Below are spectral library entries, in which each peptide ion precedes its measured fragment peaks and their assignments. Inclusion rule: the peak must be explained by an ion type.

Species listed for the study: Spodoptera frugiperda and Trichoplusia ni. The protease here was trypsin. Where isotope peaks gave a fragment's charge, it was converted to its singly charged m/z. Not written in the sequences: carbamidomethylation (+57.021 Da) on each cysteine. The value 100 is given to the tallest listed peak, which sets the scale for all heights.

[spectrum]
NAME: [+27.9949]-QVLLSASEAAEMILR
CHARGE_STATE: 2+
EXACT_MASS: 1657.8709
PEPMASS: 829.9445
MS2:
256.13 (100%) [b2]
369.21 (59%) [b3]
1177.58 (47%) [y11]
175.12 (24%) [y1]
228.13 (19%) [a2]
1019.52 (16%) [y9]
1090.55 (15%) [y10]
803.44 (14%) [y7]
1290.68 (13%) [y12]
532.33 (12%) [y4]
482.30 (10%) [b4]
288.20 (10%) [y2]
341.22 (9%) [a3]
732.40 (7%) [y6]
932.48 (6%) [y8]
201.12 (6%) [internal LS]
551.32 (6%) [b5-H2O]
661.37 (5%) [y5]
157.06 (5%) [b1]
401.29 (4%) [y3]
Chance of being right: 0.90

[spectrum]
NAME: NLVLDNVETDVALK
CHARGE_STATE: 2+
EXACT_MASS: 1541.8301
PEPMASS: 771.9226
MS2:
200.14 (100%) [a2]
228.13 (69%) [b2]
327.20 (56%) [b3]
147.11 (29%) [y1]
1216.64 (28%) [y11]
129.10 (23%) [y1-H2O]
775.42 (20%) [y7]
1103.56 (19%) [y10]
130.09 (15%) [y1-NH3]
331.23 (15%) [y3]
430.30 (15%) [y4]
185.16 (14%) [internal LV-CO]
988.53 (12%) [y9]
310.17 (11%) [b3-NH3]
229.12 (10%) [internal LD]
260.20 (9%) [y2]
213.16 (9%) [internal LV]
646.38 (9%) [y6]
1315.71 (9%) [y12]
343.16 (8%) [internal LDN]
Chance of being right: 0.99